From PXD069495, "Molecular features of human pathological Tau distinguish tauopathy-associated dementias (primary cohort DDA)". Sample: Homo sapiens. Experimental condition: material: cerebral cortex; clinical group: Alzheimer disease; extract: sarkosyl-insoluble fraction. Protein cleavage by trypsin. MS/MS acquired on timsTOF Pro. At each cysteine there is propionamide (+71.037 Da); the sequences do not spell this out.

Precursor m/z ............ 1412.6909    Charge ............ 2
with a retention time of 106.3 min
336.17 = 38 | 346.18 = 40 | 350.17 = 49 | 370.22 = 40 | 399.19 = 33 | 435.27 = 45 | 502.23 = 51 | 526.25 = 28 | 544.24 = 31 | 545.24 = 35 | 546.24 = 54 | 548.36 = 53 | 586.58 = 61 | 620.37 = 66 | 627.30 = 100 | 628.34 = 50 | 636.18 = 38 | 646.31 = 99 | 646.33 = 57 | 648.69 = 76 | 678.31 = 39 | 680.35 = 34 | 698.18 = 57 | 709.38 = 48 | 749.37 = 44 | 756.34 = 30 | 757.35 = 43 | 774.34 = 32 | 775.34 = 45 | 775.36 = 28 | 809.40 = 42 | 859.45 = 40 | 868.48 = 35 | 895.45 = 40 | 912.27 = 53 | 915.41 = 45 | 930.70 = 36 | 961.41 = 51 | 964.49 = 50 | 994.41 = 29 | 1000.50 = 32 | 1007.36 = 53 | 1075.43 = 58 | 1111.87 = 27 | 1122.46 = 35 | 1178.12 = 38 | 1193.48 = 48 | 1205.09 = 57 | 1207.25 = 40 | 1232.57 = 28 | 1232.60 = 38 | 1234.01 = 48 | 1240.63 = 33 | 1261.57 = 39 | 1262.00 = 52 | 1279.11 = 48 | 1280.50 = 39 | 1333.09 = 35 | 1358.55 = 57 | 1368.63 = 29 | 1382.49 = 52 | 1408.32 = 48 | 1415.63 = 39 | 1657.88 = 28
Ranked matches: {"ETSVEVEWDPLDIAFETWEIIFR": "60%"}
Precursor neutral mass: 2823.367 Da
Fragment matches:
336.17 = 38 = ? | 346.18 = 40 = ? | 350.17 = 49 = ? | 370.22 = 40 = ? | 399.19 = 33 = b4-H2O | 435.27 = 45 = y3 | 502.23 = 51 = ? | 526.25 = 28 = ? | 544.24 = 31 = ? | 545.24 = 35 = ? | 546.24 = 54 = b5 | 548.36 = 53 = y4 | 586.58 = 61 = ? | 620.37 = 66 = ? | 627.30 = 100 = b6-H2O | 628.34 = 50 = ? | 636.18 = 38 = ? | 646.31 = 99 = ? | 646.33 = 57 = ? | 648.69 = 76 = ? | 678.31 = 39 = ? | 680.35 = 34 = ? | 698.18 = 57 = ? | 709.38 = 48 = ? | 749.37 = 44 = ? | 756.34 = 30 = b7-H2O | 757.35 = 43 = ? | 774.34 = 32 = b7 | 775.34 = 45 = ? | 775.36 = 28 = ? | 809.40 = 42 = ? | 859.45 = 40 = ? | 868.48 = 35 = ? | 895.45 = 40 = ? | 912.27 = 53 = ? | 915.41 = 45 = ? | 930.70 = 36 = ? | 961.41 = 51 = ? | 964.49 = 50 = ? | 994.41 = 29 = ? | 1000.50 = 32 = ? | 1007.36 = 53 = ? | 1075.43 = 58 = ? | 1111.87 = 27 = ? | 1122.46 = 35 = ? | 1178.12 = 38 = ? | 1193.48 = 48 = ? | 1205.09 = 57 = ? | 1207.25 = 40 = ? | 1232.57 = 28 = ? | 1232.60 = 38 = ? | 1234.01 = 48 = ? | 1240.63 = 33 = y9 | 1261.57 = 39 = ? | 1262.00 = 52 = ? | 1279.11 = 48 = ? | 1280.50 = 39 = ? | 1333.09 = 35 = ? | 1358.55 = 57 = ? | 1368.63 = 29 = ? | 1382.49 = 52 = ? | 1408.32 = 48 = ? | 1415.63 = 39 = ? | 1657.88 = 28 = ?